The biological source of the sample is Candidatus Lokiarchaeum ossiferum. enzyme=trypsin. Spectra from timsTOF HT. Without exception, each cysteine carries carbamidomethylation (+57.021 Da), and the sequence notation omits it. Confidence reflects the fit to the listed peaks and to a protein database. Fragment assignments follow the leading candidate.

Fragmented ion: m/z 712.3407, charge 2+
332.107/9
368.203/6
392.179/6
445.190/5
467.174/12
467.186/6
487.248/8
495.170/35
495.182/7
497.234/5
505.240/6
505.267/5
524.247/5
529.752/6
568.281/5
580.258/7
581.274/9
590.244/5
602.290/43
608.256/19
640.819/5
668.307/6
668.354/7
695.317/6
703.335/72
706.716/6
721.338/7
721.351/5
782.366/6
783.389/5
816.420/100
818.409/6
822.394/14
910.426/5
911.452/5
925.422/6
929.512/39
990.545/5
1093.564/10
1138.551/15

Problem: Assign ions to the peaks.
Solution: 505.240 y4, 602.290 y5 +P, 703.335 y6 +T, 816.420 y7 +I, 929.512 y8 +I, 332.107 b3 +SED, 495.170 b4 +Y, 608.256 b5 +I, 721.338 b6 +I, 822.394 b7 +T, 590.244 b5-H2O, 467.174 a4, 580.258 a5, 392.179 int. DYI, 505.267 int. DYII

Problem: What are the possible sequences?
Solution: SEDYIITPQSDR
How sure: firm